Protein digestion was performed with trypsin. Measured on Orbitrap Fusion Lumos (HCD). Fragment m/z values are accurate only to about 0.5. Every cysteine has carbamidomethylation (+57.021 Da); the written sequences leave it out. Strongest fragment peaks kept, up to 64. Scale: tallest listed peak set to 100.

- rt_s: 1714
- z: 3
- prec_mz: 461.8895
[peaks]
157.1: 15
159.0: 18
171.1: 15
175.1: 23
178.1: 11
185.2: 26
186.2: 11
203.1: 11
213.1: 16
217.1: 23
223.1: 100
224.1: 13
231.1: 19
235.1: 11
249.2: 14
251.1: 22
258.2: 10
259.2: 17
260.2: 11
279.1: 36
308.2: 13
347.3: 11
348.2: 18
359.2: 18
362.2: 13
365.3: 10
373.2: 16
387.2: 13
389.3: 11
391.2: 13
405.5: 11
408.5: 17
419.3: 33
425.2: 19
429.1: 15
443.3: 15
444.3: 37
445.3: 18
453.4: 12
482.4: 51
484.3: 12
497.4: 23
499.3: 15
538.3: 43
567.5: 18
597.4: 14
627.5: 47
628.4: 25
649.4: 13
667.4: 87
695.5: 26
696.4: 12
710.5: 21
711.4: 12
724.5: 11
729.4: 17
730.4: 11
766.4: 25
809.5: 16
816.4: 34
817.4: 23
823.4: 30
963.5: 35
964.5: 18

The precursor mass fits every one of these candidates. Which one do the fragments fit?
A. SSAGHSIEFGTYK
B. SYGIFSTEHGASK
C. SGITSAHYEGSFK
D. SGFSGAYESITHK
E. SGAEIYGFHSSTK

B, sequence SYGIFSTEHGASK.

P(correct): 99%
Fragment ions: 217.1 (y2-NH3), 223.1 (a2), 251.1 (b2), 308.2 (b3), 362.2 (y4), 365.3 (y7++), 443.3 (b8++), 482.4 (y9++), 499.3 (y5), 567.5 (y11++), 729.4 (y7), 816.4 (y8), 963.5 (y9), 964.5 (y9 isotope)